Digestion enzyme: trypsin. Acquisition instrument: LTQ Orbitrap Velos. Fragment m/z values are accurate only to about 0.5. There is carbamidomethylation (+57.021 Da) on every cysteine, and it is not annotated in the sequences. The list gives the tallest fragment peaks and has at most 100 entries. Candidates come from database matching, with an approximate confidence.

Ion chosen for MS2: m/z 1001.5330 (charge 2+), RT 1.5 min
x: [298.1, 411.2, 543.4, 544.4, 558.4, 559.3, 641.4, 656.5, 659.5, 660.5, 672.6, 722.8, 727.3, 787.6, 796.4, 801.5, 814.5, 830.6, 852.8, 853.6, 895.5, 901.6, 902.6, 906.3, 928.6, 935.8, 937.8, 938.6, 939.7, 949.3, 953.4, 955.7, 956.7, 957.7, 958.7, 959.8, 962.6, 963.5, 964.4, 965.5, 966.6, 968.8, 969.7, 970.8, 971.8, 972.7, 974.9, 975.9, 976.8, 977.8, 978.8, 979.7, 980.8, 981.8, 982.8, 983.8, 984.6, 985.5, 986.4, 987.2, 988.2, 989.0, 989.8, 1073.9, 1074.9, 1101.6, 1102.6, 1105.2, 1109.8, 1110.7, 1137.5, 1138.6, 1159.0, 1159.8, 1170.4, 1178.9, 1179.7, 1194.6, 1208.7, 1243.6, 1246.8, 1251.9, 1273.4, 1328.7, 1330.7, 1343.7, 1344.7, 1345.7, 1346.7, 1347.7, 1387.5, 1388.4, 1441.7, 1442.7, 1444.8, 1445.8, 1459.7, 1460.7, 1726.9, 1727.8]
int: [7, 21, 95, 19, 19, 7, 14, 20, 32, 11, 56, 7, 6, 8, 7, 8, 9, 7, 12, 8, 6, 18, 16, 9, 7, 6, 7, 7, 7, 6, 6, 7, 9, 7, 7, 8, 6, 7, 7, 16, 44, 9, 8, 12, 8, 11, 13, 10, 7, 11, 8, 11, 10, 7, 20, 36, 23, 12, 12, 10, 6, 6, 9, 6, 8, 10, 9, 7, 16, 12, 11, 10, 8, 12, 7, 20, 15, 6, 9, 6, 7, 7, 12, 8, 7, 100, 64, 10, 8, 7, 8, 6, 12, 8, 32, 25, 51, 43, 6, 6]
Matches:
* (+26)-DGVLFTPPFTSSALPGITR (confidence 0.85)
Modified residues: an acetaldehyde adduct on the N-terminus; Monoisotopic mass: 2001.0571 Da; Error: -2.8 ppm; Bond coverage: 11 of 18; Measured neutral mass: 2001.051 Da; Order taken from the database: D1-V3, F9-T10, S12-A13, P15-I17, T18-R19
Annotation: {"298.1": "b3", "411.2": "b4", "543.4": "y5", "544.4": "y5 isotope", "558.4": "b5", "559.3": "b5 isotope", "641.4": "b6-H2O", "656.5": "y6", "659.5": "b6", "660.5": "b6 isotope", "672.6": "y13++", "787.6": "y15-H2O++", "814.5": "y8", "853.6": "b8", "901.6": "y9", "1101.6": "b10", "1102.6": "b10 isotope", "1246.8": "y12", "1328.7": "b13-H2O", "1343.7": "y13", "1344.7": "y13 isotope", "1441.7": "b14-H2O", "1442.7": "b14-H2O isotope", "1444.8": "y14", "1445.8": "y14 isotope", "1459.7": "b14", "1460.7": "b14 isotope", "1726.9": "b17", "1727.8": "b17 isotope"}